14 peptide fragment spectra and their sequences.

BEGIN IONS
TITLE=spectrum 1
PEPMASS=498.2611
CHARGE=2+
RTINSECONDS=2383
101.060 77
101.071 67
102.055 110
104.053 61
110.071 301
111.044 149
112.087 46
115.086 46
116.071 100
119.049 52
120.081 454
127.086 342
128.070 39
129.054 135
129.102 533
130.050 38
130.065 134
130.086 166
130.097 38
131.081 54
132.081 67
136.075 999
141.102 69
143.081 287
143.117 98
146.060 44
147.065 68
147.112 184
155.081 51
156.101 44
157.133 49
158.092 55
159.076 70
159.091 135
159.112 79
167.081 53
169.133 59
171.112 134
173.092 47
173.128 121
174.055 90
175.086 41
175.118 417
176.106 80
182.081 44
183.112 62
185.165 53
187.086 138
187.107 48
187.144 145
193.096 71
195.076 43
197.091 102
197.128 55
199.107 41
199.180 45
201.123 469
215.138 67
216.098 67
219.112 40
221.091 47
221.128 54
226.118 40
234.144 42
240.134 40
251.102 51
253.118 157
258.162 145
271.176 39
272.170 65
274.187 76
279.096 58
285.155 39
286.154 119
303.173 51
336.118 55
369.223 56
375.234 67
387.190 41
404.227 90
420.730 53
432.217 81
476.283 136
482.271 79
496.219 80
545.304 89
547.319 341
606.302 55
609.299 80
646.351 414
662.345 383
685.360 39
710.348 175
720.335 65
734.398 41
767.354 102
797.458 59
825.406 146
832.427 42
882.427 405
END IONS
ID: LGYDATSIR
ID confidence: 0.99
Molecular formula: C43H70N12O15 | Intensity explained: 28% | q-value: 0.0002
Peak annotations: 175.118 (y1) | 375.234 (y3) | 476.283 (y4) | 547.319 (y5) | 662.345 (y6) | 825.406 (y7) | 882.427 (y8) | 171.112 (b2) | 158.092 (y1-NH3) | 271.176 (y2-NH3) | 143.117 (a2) | 336.118 (internal GYD) | 112.087 (R-NH3 immonium) | 136.075 (Y immonium)

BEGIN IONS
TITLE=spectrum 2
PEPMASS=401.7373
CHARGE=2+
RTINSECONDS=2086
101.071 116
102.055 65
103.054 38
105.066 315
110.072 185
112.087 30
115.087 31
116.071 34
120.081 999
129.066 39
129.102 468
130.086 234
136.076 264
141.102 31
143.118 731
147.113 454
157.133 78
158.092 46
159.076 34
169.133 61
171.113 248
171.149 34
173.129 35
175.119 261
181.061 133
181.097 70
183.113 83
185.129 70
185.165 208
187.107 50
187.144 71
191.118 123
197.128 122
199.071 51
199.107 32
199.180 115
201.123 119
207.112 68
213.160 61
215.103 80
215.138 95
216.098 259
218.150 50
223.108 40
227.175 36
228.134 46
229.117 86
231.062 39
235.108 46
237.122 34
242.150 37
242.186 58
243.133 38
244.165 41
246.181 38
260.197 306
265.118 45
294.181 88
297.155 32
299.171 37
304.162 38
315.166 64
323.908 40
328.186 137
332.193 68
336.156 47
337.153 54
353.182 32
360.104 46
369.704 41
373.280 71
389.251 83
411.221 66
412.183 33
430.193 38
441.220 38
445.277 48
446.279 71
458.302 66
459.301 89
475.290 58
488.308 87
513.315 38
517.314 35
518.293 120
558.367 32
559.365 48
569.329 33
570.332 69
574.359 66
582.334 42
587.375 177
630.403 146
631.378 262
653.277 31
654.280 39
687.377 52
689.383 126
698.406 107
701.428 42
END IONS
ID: SQVDILK
ID confidence: 0.95
Molecular formula: C35H63N9O12 | Intensity explained: 24% | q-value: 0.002
Peak annotations: 147.113 (y1) | 260.197 (y2) | 373.280 (y3) | 488.308 (y4) | 587.375 (y5) | 216.098 (b2) | 315.166 (b3) | 430.193 (b4) | 129.102 (y1-H2O) | 130.086 (y1-NH3) | 242.186 (y2-H2O) | 698.406 (y6-NH3) | 199.071 (b2-NH3) | 297.155 (b3-H2O) | 412.183 (b4-H2O) | 101.071 (Q immonium)

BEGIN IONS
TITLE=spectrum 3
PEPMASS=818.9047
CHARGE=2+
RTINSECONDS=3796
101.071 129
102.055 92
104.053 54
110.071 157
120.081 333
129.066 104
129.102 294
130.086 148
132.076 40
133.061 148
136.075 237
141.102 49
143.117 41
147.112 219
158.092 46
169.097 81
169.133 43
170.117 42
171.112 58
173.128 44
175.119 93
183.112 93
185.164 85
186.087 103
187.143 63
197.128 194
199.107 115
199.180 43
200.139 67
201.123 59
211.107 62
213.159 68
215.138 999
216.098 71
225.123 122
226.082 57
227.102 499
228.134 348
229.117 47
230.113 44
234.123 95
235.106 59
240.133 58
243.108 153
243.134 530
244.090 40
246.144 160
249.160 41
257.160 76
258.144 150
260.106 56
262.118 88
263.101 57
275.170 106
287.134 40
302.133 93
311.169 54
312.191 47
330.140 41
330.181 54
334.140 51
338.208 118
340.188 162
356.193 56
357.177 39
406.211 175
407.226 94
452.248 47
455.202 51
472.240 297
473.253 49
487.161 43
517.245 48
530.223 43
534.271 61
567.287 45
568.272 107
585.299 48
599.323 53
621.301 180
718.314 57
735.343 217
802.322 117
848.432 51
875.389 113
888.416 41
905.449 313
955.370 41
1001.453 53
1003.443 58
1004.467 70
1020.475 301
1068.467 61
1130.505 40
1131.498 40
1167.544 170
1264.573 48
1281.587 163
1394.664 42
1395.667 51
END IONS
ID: EILNFDGLNSQMQK
ID confidence: 0.99
Molecular formula: C70H113N19O24S | Intensity explained: 56% | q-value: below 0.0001
Peak annotations: 147.112 (y1) | 275.170 (y2) | 406.211 (y3) | 534.271 (y4) | 621.301 (y5) | 735.343 (y6) | 848.432 (y7) | 905.449 (y8) | 1020.475 (y9) | 1167.544 (y10) | 1281.587 (y11) | 1394.664 (y12) | 243.134 (b2) | 129.102 (y1-H2O) | 130.086 (y1-NH3) | 257.160 (y2-H2O) | 258.144 (y2-NH3) | 517.245 (y4-NH3) | 718.314 (y6-NH3) | 888.416 (y8-NH3) | 1003.443 (y9-NH3) | 225.123 (b2-H2O) | 338.208 (b3-H2O) | 452.248 (b4-H2O) | 599.323 (b5-H2O) | 102.055 (a1) | 215.138 (a2) | 143.117 (internal GL-CO) | 171.112 (internal GL) | 200.139 (internal LN-CO) | 216.098 (internal SQ) | 228.134 (internal LN) | 234.123 (internal NF-CO) | 235.106 (internal FD-CO) | 260.106 (internal QM) | 262.118 (internal NF) | 263.101 (internal FD) | 330.140 (internal NSQ) | 101.071 (Q immonium) | 104.053 (M immonium) | 120.081 (F immonium) | 1395.667 (y12 13C)

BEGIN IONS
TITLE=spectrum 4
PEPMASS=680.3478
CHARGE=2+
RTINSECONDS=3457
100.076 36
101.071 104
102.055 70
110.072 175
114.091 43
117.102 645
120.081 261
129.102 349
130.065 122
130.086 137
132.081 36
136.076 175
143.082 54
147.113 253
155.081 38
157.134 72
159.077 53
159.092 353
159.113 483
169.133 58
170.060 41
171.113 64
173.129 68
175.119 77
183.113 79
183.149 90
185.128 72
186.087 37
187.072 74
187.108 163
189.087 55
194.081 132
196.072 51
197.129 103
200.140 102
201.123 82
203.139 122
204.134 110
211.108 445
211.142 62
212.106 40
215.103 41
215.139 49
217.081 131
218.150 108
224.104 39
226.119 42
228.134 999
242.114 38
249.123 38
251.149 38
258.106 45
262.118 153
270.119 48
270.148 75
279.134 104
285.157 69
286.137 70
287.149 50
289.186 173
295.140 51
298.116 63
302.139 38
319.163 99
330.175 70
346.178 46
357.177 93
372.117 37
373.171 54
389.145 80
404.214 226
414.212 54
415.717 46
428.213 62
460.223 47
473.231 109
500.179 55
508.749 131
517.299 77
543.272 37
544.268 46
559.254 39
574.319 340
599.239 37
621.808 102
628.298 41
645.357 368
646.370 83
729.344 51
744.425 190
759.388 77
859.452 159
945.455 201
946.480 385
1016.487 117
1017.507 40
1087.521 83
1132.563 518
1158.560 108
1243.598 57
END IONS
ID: VQWSDVAGLDAAK
ID confidence: 0.99
Molecular formula: C60H94N16O20 | Intensity explained: 51% | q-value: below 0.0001
Peak annotations: 147.113 (y1) | 218.150 (y2) | 289.186 (y3) | 404.214 (y4) | 517.299 (y5) | 574.319 (y6) | 645.357 (y7) | 744.425 (y8) | 859.452 (y9) | 946.480 (y10) | 1132.563 (y11) | 228.134 (b2) | 414.212 (b3) | 129.102 (y1-H2O) | 130.086 (y1-NH3) | 201.123 (y2-NH3) | 1243.598 (y12-NH3) | 621.808 (y12-H2O++) | 211.108 (b2-NH3) | 200.140 (a2) | 143.082 (internal AA) | 159.077 (internal DA-CO) | 171.113 (internal VA) | 187.072 (internal DA) | 187.108 (internal DV-CO) | 215.103 (internal DV) | 258.106 (internal DAA) | 357.177 (internal AGLD) | 373.171 (internal SDVA) | 389.145 (internal WSD) | 101.071 (Q immonium) | 159.092 (W immonium)

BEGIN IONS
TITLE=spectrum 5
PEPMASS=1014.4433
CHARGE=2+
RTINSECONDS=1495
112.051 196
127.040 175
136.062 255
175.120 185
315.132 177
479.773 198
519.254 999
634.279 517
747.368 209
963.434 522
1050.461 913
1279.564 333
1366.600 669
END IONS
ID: SGSTQNSSTQSSELDSQER
ID confidence: 0.90
Molecular formula: C76H126N26O39 | Intensity explained: 85% | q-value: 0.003
Peak annotations: 175.120 (y1) | 519.254 (y4) | 634.279 (y5) | 747.368 (y6) | 963.434 (y8) | 1050.461 (y9) | 1279.564 (y11) | 1366.600 (y12) | 315.132 (b4-H2O)

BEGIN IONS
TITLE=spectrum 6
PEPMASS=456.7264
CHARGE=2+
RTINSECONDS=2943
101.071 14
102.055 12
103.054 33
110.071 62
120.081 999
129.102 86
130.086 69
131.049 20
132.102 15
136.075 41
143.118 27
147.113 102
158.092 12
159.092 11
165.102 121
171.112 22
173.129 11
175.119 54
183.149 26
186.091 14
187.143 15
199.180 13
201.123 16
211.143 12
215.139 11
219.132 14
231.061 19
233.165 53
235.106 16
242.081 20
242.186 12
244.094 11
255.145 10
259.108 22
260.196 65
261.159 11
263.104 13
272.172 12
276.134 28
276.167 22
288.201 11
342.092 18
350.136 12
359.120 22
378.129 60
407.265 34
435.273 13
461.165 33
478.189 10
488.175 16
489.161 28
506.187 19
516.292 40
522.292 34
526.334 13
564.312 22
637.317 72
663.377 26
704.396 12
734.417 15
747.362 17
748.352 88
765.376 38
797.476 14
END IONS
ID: FQDDFLK
ID confidence: 0.99
Molecular formula: C43H61N9O13 | Intensity explained: 70% | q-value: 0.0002
Peak annotations: 147.113 (y1) | 260.196 (y2) | 407.265 (y3) | 522.292 (y4) | 637.317 (y5) | 765.376 (y6) | 276.134 (b2) | 506.187 (b4) | 129.102 (y1-H2O) | 130.086 (y1-NH3) | 242.186 (y2-H2O) | 747.362 (y6-H2O) | 748.352 (y6-NH3) | 259.108 (b2-NH3) | 488.175 (b4-H2O) | 489.161 (b4-NH3) | 478.189 (a4) | 231.061 (internal DD) | 233.165 (internal FL-CO) | 235.106 (internal DF-CO) | 244.094 (internal QD) | 261.159 (internal FL) | 263.104 (internal DF) | 359.120 (internal QDD) | 378.129 (internal DDF) | 101.071 (Q immonium) | 120.081 (F immonium)

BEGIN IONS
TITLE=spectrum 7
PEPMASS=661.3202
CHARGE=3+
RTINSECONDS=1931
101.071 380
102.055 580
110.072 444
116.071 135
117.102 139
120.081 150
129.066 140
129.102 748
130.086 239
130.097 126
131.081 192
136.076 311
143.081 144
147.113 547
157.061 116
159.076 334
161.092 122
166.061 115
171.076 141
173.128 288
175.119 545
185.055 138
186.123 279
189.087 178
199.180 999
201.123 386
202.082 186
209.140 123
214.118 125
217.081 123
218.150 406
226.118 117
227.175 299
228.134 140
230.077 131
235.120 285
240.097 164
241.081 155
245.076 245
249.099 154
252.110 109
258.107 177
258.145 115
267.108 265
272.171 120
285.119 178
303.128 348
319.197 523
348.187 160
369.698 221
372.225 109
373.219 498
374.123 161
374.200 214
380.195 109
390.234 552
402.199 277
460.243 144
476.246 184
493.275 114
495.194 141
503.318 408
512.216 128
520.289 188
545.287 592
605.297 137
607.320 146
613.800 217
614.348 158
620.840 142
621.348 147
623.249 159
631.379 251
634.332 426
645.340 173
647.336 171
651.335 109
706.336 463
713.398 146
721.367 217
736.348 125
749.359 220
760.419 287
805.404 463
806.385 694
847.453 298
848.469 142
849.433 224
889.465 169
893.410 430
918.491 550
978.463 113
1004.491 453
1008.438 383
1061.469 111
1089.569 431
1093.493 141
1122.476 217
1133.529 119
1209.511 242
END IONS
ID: IIEHNNQEDEEQLATAK
ID confidence: 0.99
Molecular formula: C82H132N24O33 | Intensity explained: 35% | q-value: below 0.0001
Peak annotations: 147.113 (y1) | 218.150 (y2) | 319.197 (y3) | 390.234 (y4) | 503.318 (y5) | 631.379 (y6) | 760.419 (y7) | 889.465 (y8) | 1004.491 (y9) | 1133.529 (y10) | 227.175 (b2) | 493.275 (b4) | 607.320 (b5) | 721.367 (b6) | 978.463 (b8) | 1093.493 (b9) | 129.102 (y1-H2O) | 130.086 (y1-NH3) | 201.123 (y2-NH3) | 372.225 (y4-H2O) | 614.348 (y6-NH3) | 199.180 (a2) | 380.195 (internal IEH) | 495.194 (internal EHNN) | 101.071 (Q immonium) | 102.055 (E immonium) | 110.072 (H immonium)

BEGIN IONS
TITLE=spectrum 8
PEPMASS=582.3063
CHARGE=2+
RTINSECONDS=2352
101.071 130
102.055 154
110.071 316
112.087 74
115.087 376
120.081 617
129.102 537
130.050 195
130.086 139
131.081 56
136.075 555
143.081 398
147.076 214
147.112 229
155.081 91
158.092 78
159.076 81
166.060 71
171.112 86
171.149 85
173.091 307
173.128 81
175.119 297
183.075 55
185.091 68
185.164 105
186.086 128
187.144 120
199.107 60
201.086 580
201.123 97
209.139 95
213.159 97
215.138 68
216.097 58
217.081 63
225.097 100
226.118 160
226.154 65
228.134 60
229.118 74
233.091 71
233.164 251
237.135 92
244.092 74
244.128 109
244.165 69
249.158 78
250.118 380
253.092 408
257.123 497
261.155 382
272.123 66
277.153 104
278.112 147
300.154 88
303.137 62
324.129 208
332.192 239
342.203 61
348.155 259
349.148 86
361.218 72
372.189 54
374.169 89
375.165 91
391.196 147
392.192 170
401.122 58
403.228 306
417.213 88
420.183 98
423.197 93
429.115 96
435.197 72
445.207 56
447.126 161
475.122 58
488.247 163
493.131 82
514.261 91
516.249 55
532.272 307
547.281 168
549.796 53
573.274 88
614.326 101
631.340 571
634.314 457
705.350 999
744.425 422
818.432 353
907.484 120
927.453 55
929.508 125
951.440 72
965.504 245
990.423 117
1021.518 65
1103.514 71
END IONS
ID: AANYLVEAANK
ID confidence: 0.99
Molecular formula: C51H82N14O17 | Intensity explained: 37% | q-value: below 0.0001
Peak annotations: 147.112 (y1) | 261.155 (y2) | 332.192 (y3) | 403.228 (y4) | 532.272 (y5) | 631.340 (y6) | 744.425 (y7) | 907.484 (y8) | 1021.518 (y9) | 143.081 (b2) | 257.123 (b3) | 420.183 (b4) | 129.102 (y1-H2O) | 130.086 (y1-NH3) | 244.128 (y2-NH3) | 514.261 (y5-H2O) | 516.249 (b5-NH3) | 614.326 (b6-H2O) | 115.087 (a2) | 392.192 (a4) | 272.123 (internal EAA) | 300.154 (internal VEA) | 342.203 (internal LVE) | 349.148 (internal ANY) | 391.196 (internal NYL) | 102.055 (E immonium) | 136.075 (Y immonium)

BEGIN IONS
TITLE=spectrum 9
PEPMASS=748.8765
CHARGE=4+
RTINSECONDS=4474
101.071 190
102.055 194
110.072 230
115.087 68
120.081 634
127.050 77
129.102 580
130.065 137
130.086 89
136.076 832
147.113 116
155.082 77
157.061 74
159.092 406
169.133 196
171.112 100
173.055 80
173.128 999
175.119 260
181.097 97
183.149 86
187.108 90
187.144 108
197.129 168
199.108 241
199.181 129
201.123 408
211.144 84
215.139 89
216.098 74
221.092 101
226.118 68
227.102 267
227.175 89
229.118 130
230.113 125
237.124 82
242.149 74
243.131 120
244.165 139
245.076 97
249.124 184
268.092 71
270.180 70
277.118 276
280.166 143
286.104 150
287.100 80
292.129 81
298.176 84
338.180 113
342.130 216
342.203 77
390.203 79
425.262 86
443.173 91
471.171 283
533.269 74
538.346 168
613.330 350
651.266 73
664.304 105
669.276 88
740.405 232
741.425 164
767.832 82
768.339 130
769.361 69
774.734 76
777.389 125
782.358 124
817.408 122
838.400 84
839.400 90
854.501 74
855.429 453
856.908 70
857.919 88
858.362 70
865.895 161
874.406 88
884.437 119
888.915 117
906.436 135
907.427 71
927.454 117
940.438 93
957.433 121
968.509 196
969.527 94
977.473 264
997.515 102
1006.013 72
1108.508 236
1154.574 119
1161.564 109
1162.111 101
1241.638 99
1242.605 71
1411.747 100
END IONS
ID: TVPEDEPTIEENKVGLSWLDSDLHLR
ID confidence: 0.99
Molecular formula: C131H206N34O46 | Intensity explained: 34% | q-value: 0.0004
Peak annotations: 175.119 (y1) | 425.262 (y3) | 538.346 (y4) | 740.405 (y6) | 855.429 (y7) | 968.509 (y8) | 1241.638 (y10) | 1411.747 (y12) | 1006.013 (y17++) | 774.734 (y20+++) | 201.123 (b2) | 298.176 (b3) | 768.339 (b7) | 838.400 (y7-NH3) | 997.515 (y17-NH3++) | 280.166 (b3-H2O) | 1161.564 (b21-H2O++) | 173.128 (a2) | 270.180 (a3) | 342.130 (internal PED) | 471.171 (internal PEDE) | 669.276 (internal PEDEPT) | 102.055 (E immonium) | 110.072 (H immonium) | 159.092 (W immonium) | 839.400 (y7-NH3 13C)

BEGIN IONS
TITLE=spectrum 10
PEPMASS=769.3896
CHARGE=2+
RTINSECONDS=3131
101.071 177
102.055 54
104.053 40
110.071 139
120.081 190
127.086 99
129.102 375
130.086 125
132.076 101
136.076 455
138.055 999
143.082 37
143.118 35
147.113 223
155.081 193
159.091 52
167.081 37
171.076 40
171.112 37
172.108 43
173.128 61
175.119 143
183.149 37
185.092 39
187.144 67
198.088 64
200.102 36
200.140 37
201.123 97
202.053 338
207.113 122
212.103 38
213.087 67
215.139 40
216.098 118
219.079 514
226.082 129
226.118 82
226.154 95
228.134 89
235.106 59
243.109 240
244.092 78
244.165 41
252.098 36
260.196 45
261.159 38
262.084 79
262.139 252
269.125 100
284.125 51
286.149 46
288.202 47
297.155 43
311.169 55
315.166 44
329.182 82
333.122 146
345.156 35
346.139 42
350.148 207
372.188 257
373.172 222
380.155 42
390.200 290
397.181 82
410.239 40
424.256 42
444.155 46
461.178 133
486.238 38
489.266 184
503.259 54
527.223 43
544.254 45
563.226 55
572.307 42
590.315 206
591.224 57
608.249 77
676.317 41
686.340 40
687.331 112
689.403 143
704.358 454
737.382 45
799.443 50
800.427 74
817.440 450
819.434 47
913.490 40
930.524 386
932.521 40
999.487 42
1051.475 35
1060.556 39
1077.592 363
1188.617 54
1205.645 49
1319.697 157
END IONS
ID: AM(ox)NQFLLNTVQDK
ID confidence: 0.99
Molecular formula: C66H108N18O22S | Intensity explained: 61% | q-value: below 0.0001
Peak annotations: 147.113 (y1) | 262.139 (y2) | 390.200 (y3) | 489.266 (y4) | 590.315 (y5) | 704.358 (y6) | 817.440 (y7) | 930.524 (y8) | 1077.592 (y9) | 1205.645 (y10) | 1319.697 (y11) | 219.079 (b2) | 333.122 (b3) | 461.178 (b4) | 608.249 (b5) | 129.102 (y1-H2O) | 130.086 (y1-NH3) | 372.188 (y3-H2O) | 373.172 (y3-NH3) | 572.307 (y5-H2O) | 686.340 (y6-H2O) | 687.331 (y6-NH3) | 913.490 (y8-NH3) | 1060.556 (y9-NH3) | 1188.617 (y10-NH3) | 155.081 (b2-CH4SO) | 269.125 (b3-CH4SO) | 397.181 (b4-CH4SO) | 444.155 (b4-NH3) | 544.254 (b5-CH4SO) | 591.224 (b5-NH3) | 737.382 (prec-CH4SO++) | 173.128 (internal TV-CO) | 198.088 (internal NT-H2O) | 200.140 (internal LN-CO) | 201.123 (internal TV) | 216.098 (internal NT) | 228.134 (internal LN) | 243.109 (internal NQ) | 244.092 (internal QD) | 261.159 (internal FL) | 262.084 (internal M(ox)N) | 297.155 (internal NTV-H2O) | 311.169 (internal LNT-H2O) | 315.166 (internal NTV) | 329.182 (internal LNT) | 503.259 (internal NQFL) | 101.071 (Q immonium) | 104.053 (M immonium) | 120.081 (F immonium)

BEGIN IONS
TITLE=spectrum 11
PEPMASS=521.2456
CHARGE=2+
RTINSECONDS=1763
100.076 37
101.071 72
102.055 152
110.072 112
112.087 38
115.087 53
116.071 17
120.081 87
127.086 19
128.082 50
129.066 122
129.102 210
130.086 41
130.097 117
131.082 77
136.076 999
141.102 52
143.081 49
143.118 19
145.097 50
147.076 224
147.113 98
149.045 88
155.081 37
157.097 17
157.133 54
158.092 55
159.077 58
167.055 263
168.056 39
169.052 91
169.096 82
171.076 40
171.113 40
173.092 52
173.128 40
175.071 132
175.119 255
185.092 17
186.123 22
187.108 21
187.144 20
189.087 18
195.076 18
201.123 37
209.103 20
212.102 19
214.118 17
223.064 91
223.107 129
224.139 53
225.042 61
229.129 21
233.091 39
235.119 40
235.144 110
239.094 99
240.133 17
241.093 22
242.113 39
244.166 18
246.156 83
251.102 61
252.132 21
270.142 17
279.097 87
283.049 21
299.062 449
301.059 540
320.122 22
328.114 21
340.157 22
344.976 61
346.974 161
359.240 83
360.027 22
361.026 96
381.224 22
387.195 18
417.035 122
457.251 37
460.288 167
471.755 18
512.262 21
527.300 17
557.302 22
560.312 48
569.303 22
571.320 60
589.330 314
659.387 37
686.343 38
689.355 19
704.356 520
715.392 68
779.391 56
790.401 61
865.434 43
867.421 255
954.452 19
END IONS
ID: SSYDETIAR
ID confidence: 0.99
Molecular formula: C43H68N12O18 | Intensity explained: 39% | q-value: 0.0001
Peak annotations: 175.119 (y1) | 246.156 (y2) | 359.240 (y3) | 460.288 (y4) | 589.330 (y5) | 704.356 (y6) | 867.421 (y7) | 954.452 (y8) | 175.071 (b2) | 158.092 (y1-NH3) | 229.129 (y2-NH3) | 571.320 (y5-H2O) | 686.343 (y6-H2O) | 320.122 (b3-H2O) | 147.076 (a2) | 102.055 (E immonium) | 112.087 (R-NH3 immonium) | 136.076 (Y immonium)

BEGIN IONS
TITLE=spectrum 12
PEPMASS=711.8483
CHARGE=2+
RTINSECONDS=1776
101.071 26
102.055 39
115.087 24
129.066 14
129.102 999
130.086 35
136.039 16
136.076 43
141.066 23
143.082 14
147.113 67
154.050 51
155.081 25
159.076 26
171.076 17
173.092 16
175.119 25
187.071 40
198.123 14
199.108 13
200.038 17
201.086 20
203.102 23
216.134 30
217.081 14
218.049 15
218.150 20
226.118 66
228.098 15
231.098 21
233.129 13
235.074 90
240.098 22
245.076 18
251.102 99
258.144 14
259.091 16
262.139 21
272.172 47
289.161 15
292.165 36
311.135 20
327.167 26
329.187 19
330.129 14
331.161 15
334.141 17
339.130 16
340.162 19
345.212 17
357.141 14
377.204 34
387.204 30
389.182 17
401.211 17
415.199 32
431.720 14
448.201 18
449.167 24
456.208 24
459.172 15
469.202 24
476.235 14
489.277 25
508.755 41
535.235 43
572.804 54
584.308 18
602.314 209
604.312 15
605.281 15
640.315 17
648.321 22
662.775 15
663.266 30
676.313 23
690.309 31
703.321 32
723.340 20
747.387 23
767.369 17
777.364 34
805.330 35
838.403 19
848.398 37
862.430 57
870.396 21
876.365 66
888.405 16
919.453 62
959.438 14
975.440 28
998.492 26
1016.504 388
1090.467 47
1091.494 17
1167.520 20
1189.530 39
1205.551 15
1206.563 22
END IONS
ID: DYKPGPYPQTEK
ID confidence: 0.99
Molecular formula: C65H95N15O21 | Intensity explained: 56% | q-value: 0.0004
Peak annotations: 147.113 (y1) | 377.204 (y3) | 602.314 (y5) | 862.430 (y7) | 431.720 (y7++) | 919.453 (y8) | 1016.504 (y9) | 508.755 (y9++) | 572.804 (y10++) | 129.102 (y1-H2O) | 130.086 (y1-NH3) | 258.144 (y2-H2O) | 584.308 (y5-H2O) | 998.492 (y9-H2O) | 389.182 (b3-H2O) | 640.315 (b6-H2O) | 251.102 (a2) | 327.167 (internal PQT) | 415.199 (internal PGPY) | 456.208 (internal PQTE) | 101.071 (Q immonium) | 102.055 (E immonium) | 136.076 (Y immonium)

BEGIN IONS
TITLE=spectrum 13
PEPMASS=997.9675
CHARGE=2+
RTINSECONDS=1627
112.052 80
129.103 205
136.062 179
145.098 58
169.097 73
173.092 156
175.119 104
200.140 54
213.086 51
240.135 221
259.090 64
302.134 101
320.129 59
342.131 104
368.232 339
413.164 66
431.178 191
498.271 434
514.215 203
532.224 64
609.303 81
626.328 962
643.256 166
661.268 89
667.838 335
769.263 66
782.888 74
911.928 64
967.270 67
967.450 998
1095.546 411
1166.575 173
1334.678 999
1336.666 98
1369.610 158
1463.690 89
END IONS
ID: TAEETEPAAKPEDQPPER
ID confidence: 0.99
Molecular formula: C83H131N23O34 | Intensity explained: 89% | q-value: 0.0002
Peak annotations: 175.119 (y1) | 498.271 (y4) | 626.328 (y5) | 967.450 (y8) | 1095.546 (y9) | 1166.575 (y10) | 1334.678 (y12) | 667.838 (y12++) | 1463.690 (y13) | 782.888 (y14++) | 911.928 (y16++) | 173.092 (b2) | 302.134 (b3) | 431.178 (b4) | 532.224 (b5) | 661.268 (b6) | 1369.610 (b13) | 609.303 (y5-NH3) | 413.164 (b4-H2O) | 514.215 (b5-H2O) | 643.256 (b6-H2O) | 145.098 (a2) | 169.097 (internal PA) | 200.140 (internal AK) | 240.135 (internal PAA) | 342.131 (internal PED) | 368.232 (internal PAAK)

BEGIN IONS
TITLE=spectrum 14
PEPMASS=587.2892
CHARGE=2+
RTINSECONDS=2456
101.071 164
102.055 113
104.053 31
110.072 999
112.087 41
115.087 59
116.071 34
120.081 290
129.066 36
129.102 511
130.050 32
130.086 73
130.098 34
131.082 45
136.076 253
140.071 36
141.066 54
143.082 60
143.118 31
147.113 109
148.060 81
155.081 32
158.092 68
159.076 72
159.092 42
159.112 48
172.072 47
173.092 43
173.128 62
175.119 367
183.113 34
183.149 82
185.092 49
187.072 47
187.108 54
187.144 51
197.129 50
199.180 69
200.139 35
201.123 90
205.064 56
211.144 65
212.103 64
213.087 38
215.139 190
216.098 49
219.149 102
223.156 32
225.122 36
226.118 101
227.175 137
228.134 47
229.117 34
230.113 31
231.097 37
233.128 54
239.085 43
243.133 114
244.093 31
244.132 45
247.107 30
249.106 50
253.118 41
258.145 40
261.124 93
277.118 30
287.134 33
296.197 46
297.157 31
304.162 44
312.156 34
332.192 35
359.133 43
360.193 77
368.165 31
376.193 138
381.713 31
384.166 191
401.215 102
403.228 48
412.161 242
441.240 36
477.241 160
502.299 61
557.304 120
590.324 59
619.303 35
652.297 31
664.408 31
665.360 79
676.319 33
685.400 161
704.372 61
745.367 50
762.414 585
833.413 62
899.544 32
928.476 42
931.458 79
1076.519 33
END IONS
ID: (pyro)-QYHPYVVER
ID confidence: 0.99
Molecular formula: C55H76N14O15 | Intensity explained: 39% | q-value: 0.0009
Peak annotations: 175.119 (y1) | 304.162 (y2) | 403.228 (y3) | 502.299 (y4) | 665.360 (y5) | 762.414 (y6) | 381.713 (y6++) | 412.161 (b3) | 158.092 (y1-NH3) | 287.134 (y2-NH3) | 441.240 (y7-H2O++) | 247.107 (a2) | 384.166 (a3) | 360.193 (internal PYV) | 101.071 (Q immonium) | 102.055 (E immonium) | 110.072 (H immonium) | 112.087 (R-NH3 immonium) | 136.076 (Y immonium)

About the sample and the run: The material is from Drosophila melanogaster. Peptides were generated by digestion with trypsin. Data were collected with HCD fragmentation on Q Exactive.